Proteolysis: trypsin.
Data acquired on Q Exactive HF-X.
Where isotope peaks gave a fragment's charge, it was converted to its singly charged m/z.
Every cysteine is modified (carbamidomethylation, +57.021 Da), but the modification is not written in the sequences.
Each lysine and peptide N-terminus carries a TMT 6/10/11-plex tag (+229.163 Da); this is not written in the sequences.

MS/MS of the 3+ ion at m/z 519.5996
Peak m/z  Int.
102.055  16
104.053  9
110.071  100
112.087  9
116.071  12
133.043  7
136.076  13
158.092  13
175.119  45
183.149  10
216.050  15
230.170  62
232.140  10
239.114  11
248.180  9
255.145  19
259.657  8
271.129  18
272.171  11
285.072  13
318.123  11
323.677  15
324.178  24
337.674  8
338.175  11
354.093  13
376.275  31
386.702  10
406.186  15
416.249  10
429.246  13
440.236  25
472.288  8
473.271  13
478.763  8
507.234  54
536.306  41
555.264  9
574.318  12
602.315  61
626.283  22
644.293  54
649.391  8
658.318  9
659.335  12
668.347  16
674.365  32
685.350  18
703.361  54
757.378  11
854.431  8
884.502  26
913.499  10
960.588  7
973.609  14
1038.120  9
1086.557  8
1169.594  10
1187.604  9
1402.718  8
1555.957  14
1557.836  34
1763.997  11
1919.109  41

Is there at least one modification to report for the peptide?
Negative.

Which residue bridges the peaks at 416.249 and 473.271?
Peak-to-peak difference 57.022; matches glycine (G), residue mass 57.021.

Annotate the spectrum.
175.119 -> y1, 406.186 -> y3, 507.234 -> y4, 644.293 -> y5, 757.378 -> y6, 854.431 -> y7, 416.249 -> b1, 473.271 -> b2, 602.315 -> b3, 703.361 -> b4, 913.499 -> b6, 158.092 -> y1-NH3, 318.123 -> y2-NH3, 626.283 -> y5-H2O, 685.350 -> b4-H2O, 574.318 -> a3, 239.114 -> internal HT, 102.055 -> immonium E, 110.071 -> immonium H, 112.087 -> immonium R-NH3, 133.043 -> immonium C(cam), 230.170 -> intact tag

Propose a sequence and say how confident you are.
1) WGETPLHTACR, 0.99